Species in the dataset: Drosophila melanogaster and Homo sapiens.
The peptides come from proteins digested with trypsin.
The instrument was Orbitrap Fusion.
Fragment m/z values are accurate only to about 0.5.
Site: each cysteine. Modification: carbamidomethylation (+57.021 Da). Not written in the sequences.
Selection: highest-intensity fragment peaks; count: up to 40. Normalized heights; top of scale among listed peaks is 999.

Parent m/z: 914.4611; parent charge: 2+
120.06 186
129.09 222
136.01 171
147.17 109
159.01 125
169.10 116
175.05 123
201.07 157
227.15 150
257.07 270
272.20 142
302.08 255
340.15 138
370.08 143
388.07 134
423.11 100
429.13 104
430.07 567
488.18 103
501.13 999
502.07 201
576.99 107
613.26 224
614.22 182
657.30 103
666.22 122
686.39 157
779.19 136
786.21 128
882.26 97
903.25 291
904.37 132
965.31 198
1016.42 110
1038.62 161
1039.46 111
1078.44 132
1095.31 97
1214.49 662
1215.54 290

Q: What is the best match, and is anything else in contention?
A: [+42.0106]-MQQAIPTLPTQSDIDK, secure

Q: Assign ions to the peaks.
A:
mz,ion
501.13,b4
1214.49,y11
430.07,b3
903.25,y8
1215.54,y11 isotope
302.08,b2
129.09,y1-H2O
502.07,b4 isotope
614.22,b5
904.37,y8 isotope
1016.42,y9
147.17,y1

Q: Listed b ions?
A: b2, b3, b4 and b5.